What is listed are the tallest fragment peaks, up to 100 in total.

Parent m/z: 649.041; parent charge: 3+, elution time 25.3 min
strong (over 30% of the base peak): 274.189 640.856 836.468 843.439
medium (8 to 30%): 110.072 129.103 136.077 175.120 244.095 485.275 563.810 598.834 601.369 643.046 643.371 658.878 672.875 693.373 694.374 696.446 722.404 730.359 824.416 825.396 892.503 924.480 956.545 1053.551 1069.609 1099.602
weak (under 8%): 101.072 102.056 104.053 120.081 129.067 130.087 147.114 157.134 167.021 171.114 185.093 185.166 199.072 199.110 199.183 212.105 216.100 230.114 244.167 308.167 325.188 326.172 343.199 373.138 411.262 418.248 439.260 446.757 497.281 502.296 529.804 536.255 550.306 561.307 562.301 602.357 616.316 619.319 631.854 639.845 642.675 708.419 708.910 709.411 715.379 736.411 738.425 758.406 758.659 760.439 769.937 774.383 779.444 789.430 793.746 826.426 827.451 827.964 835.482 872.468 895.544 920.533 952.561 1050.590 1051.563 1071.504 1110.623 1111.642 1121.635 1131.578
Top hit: ALRELIQAGTGPHVLDVR
Estimated confidence: 99%
Also possible: none in contention
Modifications: none; Formula: C85H145N27O25; Monoisotopic mass: 1944.0905 Da; Intensity explained: 46%; Backbone bonds with an ion: 11 of 17; Precursor neutral mass: 1944.101 Da; Order taken from the database: A1-I6, L15-D16
Annotation:
101.072 immonium Q
102.056 immonium E
110.072 immonium H
129.067 int(AG)
157.134 a2
175.120 y1
216.100 int(GTG)
274.189 y2
418.248 y7 2+
439.260 b8-H2O 2+
446.757 y8 2+
485.275 y4-NH3
497.281 y9 2+
502.296 y4
561.307 y11 2+
562.301 int(PHVLD)
601.369 y5
643.046 p-H2O 3+
643.371 p-NH3 3+
672.875 b13 2+
696.446 b6
722.404 b14 2+
738.425 y6
769.937 b15-H2O 2+
827.451 b16-H2O 2+
827.964 b16-NH3 2+
835.482 y7
836.468 b16 2+
872.468 y16-NH3 2+
892.503 y8
895.544 b8
952.561 b9
1110.623 b11
Likely also present: QTLIINMPGSPK, 2+, precursor 649.86. Ions: y1 147.114, b2 230.114, y2 244.167, b3 343.199, y6 616.316, y7 730.359, y8 843.439, y10 1069.609

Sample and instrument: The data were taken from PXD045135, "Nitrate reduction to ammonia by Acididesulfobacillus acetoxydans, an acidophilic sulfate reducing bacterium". Sample origin: Acididesulfobacillus acetoxydans. The sample: strain: DSM 29876; material: cells; medium: anoxic basal medium with glycerol and yeast extract; time: mid-exponential phase; treatment: nitrate as electron acceptor (20 mM nitrate). Digest: trypsin. Acquisition: HCD on Orbitrap Exploris 480.